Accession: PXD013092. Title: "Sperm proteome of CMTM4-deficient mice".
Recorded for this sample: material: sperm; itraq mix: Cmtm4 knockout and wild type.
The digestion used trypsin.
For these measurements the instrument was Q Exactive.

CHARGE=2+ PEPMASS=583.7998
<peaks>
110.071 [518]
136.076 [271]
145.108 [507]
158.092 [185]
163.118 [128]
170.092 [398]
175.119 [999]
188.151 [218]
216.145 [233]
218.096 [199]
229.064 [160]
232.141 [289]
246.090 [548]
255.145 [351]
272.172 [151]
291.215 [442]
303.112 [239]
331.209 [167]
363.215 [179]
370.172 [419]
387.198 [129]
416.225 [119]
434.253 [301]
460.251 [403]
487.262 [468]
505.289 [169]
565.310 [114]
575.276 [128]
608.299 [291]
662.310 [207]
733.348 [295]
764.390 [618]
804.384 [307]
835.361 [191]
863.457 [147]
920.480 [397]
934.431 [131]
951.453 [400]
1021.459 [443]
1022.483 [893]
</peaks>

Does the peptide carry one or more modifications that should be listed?
Yes, it is modified: an iTRAQ 4-plex tag on the N-terminus.

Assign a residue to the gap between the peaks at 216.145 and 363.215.
Observed difference: 147.070. Matching residue: phenylalanine (F). Residue mass: 147.068.

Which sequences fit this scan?
1) [iTRAQ4plex]-AFAASSTPDR, very high

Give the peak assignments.
175.12: y1
145.11: tag ion
370.17: y3-NH3
951.45: y9
804.38: y8
434.25: b3
733.35: y7
216.15: b1
188.15: a1
662.31: y6
158.09: y1-NH3
363.22: b2
505.29: b4
934.43: y9-NH3
387.20: y3
575.28: y5

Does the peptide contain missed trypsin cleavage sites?
Zero.